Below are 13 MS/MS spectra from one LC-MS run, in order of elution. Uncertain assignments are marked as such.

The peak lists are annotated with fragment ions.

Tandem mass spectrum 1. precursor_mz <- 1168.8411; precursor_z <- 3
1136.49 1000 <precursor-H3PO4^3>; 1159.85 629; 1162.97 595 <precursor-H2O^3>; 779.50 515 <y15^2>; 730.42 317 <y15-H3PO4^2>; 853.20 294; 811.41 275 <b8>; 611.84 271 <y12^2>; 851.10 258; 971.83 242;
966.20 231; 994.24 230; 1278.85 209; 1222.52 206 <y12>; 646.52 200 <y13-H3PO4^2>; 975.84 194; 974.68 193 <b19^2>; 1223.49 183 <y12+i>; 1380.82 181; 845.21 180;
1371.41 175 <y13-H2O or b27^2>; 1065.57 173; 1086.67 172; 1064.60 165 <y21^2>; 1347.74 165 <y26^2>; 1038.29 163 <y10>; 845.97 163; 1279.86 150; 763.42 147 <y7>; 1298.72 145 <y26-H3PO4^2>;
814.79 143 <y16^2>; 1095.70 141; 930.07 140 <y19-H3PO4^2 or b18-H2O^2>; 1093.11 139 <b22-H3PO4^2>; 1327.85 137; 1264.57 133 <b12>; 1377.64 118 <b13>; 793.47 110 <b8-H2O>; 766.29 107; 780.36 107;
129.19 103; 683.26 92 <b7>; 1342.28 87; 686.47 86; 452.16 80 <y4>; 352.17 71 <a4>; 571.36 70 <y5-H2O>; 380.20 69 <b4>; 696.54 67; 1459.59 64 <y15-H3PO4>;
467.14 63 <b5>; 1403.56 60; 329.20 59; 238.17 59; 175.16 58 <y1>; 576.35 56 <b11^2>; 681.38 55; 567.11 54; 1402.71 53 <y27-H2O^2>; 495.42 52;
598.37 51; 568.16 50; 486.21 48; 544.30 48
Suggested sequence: ANGHSTDQPQDLLGNSLQAPAS[Phospho]PSSSTSSHCSSR (0.98)
Species: Mus musculus; Stretches of unproven order: A1-H4, T6-D7, P9-D11, G14-Q18, P20-S22, P23-S24, S25-T27, S28-H30, C31-S33

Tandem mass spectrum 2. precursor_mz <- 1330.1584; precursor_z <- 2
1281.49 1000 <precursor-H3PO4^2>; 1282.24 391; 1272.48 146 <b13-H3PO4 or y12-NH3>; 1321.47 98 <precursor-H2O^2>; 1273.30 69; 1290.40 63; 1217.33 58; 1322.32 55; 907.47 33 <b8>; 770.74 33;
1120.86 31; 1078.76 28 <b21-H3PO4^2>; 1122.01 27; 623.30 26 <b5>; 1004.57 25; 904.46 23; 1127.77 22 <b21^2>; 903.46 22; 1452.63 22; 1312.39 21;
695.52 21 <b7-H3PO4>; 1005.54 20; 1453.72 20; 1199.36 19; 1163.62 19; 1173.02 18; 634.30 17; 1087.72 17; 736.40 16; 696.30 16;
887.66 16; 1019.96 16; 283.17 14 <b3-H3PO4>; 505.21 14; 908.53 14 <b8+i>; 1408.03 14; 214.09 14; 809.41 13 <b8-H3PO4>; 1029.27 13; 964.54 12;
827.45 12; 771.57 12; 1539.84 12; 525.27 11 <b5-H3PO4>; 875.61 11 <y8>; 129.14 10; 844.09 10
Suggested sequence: RGS[Phospho]LELGNPSAAHLGDELKEVSTAK (0.95)
Species: Mus musculus; Stretches of unproven order: R1-E5, L6-N8, P9-E17, L18-V21, S22-K25

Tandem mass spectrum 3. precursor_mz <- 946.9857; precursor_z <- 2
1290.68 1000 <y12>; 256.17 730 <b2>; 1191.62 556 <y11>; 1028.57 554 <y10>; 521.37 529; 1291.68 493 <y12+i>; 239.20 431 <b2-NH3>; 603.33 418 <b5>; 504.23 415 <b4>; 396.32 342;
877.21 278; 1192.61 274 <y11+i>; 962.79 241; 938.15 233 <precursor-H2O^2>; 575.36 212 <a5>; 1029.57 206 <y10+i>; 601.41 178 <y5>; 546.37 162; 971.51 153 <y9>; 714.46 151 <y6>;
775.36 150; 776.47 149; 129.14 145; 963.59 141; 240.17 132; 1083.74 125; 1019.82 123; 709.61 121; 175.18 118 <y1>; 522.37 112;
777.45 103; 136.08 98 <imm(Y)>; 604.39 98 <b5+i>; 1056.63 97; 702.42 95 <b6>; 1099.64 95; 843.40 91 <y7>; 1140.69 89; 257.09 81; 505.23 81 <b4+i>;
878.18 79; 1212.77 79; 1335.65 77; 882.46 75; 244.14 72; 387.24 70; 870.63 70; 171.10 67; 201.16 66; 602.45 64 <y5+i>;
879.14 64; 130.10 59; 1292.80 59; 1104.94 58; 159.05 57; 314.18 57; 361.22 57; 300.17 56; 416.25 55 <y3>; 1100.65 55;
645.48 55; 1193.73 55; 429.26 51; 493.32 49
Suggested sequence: VRPC[Trioxidation]VVYGGAEIGQQIR (0.85)
Species: Mus musculus; Stretches of unproven order: V1-R2, P3-C4, G9-A10, G13-Q14, Q15-I16

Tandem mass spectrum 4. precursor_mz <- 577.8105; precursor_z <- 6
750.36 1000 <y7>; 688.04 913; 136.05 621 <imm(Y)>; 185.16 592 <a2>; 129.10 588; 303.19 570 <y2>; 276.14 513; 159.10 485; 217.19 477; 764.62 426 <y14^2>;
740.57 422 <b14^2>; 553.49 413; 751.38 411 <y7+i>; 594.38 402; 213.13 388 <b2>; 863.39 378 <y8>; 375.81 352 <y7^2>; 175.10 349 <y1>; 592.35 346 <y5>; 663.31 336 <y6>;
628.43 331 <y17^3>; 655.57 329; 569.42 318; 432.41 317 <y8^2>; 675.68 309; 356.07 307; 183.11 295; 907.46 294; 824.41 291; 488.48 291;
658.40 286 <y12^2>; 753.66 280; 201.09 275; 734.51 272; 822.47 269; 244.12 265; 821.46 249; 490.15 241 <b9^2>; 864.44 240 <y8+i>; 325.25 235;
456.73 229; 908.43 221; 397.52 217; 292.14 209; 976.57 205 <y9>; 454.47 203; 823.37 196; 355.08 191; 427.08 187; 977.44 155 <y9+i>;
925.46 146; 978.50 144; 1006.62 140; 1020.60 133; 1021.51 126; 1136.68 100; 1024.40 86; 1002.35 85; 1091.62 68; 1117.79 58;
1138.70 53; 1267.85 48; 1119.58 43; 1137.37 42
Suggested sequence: VLYKLPGHAGSINEVAFHPDEPIILSASSDKR at M+1 (0.98)
Species: Mus musculus; Stretches of unproven order: V1-L2, Y3-A9, G10-E14, A16-H18, P19-D20, E21-I23, S28-D30

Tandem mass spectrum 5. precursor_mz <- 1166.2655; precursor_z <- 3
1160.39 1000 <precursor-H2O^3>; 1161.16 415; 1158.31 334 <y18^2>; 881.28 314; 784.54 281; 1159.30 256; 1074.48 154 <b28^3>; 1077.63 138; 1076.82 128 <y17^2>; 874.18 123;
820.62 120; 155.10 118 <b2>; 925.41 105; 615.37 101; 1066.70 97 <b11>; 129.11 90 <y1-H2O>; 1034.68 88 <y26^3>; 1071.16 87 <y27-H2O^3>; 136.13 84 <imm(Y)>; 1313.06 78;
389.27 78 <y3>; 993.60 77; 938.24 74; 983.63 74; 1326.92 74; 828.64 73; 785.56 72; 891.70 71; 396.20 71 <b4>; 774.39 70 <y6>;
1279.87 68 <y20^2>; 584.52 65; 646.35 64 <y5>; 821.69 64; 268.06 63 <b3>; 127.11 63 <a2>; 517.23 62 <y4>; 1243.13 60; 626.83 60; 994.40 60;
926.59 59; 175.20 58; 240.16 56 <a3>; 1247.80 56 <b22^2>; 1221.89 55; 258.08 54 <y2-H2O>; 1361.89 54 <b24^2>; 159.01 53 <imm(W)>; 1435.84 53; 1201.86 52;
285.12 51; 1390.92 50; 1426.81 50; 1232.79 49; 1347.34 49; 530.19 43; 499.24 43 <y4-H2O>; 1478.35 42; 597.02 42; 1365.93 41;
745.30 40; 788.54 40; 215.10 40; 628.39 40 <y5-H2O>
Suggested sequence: GPIQSSGPTIQDYLNRPRPTWEEVKEQLEK at M+1 (0.45); GPIQSSGPTIQ[Deamidated]DYLNRPRPTWEEVKEQLEK (0.15); GPIQSSGPTIQDYLN[Deamidated]RPRPTWEEVKEQLEK (0.15)

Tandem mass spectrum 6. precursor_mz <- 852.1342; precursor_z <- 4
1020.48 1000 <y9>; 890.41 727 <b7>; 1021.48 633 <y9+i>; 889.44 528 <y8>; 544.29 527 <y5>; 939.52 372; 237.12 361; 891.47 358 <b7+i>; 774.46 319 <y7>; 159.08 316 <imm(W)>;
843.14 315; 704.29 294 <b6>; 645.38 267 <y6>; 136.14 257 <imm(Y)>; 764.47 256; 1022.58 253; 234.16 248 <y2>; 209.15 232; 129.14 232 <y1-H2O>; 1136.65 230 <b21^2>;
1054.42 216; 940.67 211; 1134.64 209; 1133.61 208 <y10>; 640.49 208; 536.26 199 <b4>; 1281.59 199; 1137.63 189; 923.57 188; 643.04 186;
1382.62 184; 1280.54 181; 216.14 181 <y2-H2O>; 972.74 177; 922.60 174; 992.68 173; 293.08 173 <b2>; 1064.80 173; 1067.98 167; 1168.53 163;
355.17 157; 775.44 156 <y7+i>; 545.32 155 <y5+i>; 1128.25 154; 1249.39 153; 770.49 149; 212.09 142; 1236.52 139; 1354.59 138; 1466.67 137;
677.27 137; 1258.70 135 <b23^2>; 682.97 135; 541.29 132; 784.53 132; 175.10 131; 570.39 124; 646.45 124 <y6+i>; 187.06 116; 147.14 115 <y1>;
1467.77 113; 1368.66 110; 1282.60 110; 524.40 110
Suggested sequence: YEENPAWPGTSTHNGPNGFSQIMDETPNVSK at M+1 (0.60); YEENPAWPGTSTHN[Deamidated]GPNGFSQIMDETPNVSK (0.15); YEENPAWPGTSTHNGPN[Deamidated]GFSQIMDETPNVSK (0.15)
Species: Mus musculus

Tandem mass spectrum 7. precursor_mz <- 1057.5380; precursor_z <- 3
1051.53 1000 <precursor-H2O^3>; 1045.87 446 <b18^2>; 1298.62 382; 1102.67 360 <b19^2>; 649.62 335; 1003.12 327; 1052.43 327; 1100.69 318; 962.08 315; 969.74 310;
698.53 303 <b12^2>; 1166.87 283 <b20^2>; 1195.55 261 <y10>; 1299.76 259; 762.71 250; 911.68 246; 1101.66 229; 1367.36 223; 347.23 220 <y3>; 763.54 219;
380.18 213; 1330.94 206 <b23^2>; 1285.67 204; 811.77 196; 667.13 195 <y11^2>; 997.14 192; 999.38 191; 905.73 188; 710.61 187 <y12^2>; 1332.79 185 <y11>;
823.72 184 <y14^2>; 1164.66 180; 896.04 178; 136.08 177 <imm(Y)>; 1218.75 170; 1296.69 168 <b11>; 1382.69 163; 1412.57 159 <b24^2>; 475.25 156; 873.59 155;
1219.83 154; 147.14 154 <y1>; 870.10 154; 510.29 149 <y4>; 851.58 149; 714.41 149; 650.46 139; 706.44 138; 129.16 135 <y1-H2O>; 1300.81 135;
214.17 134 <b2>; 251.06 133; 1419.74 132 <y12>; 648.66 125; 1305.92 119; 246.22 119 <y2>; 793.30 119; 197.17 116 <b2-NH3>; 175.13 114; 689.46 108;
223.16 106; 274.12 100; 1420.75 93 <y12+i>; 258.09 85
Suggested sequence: GRWPGSSLYYEVEILSHDNKSQLYTVK at M+1 (0.99)
Species: Mus musculus; Stretches of unproven order: G1-R2, W3-E11, S21-L23

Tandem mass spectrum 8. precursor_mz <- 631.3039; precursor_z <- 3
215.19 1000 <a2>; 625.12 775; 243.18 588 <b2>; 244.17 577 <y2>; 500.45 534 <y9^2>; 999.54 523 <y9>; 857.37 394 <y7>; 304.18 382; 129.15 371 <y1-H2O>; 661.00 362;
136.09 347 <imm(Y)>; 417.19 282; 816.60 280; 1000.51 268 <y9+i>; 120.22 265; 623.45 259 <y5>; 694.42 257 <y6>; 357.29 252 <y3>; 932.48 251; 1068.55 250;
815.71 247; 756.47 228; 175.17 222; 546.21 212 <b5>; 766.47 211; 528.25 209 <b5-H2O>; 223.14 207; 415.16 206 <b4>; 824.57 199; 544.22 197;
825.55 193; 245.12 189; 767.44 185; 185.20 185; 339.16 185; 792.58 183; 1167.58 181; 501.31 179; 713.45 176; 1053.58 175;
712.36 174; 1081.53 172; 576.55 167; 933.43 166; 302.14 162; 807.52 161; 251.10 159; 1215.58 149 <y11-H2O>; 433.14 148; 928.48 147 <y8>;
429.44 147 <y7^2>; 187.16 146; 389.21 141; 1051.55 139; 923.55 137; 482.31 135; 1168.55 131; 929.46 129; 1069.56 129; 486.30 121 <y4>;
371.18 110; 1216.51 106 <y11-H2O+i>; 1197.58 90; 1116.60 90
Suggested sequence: IEGDMIVC[Dioxidation]AAYAHELPK (0.90)
Species: Mus musculus; Stretches of unproven order: I1-E2, G3-D4, I6-C8, P16-K17

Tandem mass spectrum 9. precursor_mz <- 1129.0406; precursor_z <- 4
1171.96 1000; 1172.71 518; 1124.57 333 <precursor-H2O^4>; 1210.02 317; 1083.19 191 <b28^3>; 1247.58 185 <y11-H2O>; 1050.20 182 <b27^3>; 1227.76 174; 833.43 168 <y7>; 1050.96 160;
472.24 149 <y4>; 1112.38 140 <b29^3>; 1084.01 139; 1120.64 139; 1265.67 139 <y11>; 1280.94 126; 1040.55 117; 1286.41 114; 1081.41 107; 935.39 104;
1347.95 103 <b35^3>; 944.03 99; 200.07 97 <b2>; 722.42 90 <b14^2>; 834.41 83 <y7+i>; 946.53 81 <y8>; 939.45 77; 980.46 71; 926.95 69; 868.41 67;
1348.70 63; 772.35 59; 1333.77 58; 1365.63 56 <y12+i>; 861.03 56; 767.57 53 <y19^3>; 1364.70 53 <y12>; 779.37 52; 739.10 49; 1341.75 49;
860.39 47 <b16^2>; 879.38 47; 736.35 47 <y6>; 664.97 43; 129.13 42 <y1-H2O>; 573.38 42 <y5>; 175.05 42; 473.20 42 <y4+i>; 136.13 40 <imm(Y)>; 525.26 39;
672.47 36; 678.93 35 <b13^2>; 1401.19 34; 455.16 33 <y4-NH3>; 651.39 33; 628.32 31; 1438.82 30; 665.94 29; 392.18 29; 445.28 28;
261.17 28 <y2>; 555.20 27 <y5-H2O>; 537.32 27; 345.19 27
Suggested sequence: AQLDTKTDSTGTHSLYTTYKDYEIMFHVSTMLPYTPNNK at M+1 (0.90)
Species: Mus musculus; Stretches of unproven order: A1-Q2, L3-H13, L15-Y16, T17-K20, D21-H27, T30-M31, P36-N37, N38-K39

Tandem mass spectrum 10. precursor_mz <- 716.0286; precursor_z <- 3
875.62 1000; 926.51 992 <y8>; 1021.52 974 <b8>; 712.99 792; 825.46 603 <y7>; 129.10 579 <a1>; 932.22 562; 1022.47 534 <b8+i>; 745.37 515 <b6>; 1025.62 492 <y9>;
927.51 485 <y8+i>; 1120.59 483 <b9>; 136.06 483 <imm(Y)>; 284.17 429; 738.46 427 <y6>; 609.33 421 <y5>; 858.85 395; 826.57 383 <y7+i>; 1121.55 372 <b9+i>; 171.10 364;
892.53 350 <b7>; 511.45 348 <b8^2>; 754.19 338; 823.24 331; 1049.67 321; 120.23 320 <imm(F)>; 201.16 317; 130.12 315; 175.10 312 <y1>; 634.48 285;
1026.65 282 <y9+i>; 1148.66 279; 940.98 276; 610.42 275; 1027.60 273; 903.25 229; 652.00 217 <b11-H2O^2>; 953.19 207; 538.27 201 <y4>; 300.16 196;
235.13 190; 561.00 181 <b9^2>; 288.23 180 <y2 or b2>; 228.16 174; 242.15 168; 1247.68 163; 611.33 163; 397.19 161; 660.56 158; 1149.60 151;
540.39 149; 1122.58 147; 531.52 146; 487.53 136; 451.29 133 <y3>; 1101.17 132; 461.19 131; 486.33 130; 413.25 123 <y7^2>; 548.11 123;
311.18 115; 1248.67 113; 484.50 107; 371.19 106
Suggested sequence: RMQESLFEVVTSEASYLR at M+1 (0.99)
Species: Mus musculus; Stretches of unproven order: R1-L6, Y16-L17

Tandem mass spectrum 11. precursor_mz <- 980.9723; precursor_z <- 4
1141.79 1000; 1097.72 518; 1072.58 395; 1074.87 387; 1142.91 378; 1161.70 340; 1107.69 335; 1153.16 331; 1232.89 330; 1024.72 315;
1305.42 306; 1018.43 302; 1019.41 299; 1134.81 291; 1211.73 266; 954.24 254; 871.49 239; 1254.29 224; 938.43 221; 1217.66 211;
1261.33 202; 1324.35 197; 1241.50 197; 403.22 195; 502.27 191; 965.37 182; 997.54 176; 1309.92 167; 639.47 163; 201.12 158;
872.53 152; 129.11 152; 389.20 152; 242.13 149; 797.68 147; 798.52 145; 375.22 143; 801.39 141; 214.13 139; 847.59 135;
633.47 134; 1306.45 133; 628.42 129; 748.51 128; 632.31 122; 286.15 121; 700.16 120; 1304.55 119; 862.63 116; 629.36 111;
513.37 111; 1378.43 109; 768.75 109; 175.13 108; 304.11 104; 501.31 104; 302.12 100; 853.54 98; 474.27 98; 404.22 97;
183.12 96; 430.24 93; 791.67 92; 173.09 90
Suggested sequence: unidentified

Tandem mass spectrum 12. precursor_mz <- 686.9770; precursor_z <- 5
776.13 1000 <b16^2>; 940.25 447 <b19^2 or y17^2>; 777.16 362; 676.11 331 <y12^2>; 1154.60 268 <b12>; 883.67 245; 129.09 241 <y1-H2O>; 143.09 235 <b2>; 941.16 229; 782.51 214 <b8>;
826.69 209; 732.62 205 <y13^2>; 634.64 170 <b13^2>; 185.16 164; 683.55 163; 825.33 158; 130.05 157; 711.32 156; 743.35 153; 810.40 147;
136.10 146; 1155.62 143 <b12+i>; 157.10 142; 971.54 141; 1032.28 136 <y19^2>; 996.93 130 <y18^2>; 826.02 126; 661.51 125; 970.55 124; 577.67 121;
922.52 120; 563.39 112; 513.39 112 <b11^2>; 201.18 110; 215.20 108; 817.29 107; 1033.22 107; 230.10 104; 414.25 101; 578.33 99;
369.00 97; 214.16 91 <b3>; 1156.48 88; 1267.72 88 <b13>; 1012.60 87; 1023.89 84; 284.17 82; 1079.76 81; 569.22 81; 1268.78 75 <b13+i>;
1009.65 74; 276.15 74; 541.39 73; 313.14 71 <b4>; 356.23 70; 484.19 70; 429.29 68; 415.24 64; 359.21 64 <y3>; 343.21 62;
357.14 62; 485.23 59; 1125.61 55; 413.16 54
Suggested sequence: AAAVDKLLAGDEIVAINDVSLSGFRQEAICLVK at M+2 (0.85)
Species: Mus musculus; Stretches of unproven order: D5-L8, A9-D11, N17-S20, S22-C30, L31-K33

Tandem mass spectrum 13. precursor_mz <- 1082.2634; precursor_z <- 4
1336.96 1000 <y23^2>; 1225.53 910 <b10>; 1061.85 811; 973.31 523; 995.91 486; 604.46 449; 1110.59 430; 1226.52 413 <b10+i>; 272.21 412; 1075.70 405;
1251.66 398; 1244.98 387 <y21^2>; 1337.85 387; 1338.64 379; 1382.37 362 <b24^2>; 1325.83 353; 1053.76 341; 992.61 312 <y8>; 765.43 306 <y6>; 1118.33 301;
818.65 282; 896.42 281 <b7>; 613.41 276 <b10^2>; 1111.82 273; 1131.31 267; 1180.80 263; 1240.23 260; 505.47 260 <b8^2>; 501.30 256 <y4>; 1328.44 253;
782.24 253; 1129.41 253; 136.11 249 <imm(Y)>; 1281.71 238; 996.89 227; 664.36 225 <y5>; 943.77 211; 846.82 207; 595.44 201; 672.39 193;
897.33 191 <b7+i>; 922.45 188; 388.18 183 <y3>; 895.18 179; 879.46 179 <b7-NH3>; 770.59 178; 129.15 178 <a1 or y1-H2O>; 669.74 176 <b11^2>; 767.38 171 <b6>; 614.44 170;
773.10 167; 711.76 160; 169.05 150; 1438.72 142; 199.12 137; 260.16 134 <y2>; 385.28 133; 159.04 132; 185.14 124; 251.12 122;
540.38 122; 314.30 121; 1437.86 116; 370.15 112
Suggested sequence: RGYFNEELSEILSDPSDDTKGFFDPN[Deamidated]TEENLTYLQLK (0.25); RGYFNEELSEILSDPSDDTKGFFDPNTEEN[Deamidated]LTYLQLK (0.25); RGYFNEELSEILSDPSDDTKGFFDPNTEENLTYLQLK at M+1 (0.10)

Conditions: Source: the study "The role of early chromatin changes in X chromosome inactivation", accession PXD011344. Sampled organism(s): Mus musculus. Nuclear extracts, anti-FLAG M2 magnetic bead IP, on-bead trypsin/LysC digestion, C18 StageTip desalting; nano-LC on 50 cm C18 column, 100 min gradient, Orbitrap Fusion with HCD fragmentation and ion trap MS2; label-free quantification. Conditions of this sample: strain: TX1072 female embryonic stem cell line or derived clone; material: embryonic stem cell nuclear extract; extract: anti-FLAG immunoprecipitation, on-bead digest. Digestion: trypsin. Instrument: Orbitrap Fusion (fragmentation by HCD). Fragment masses are of low resolution, good to about 0.5 m/z.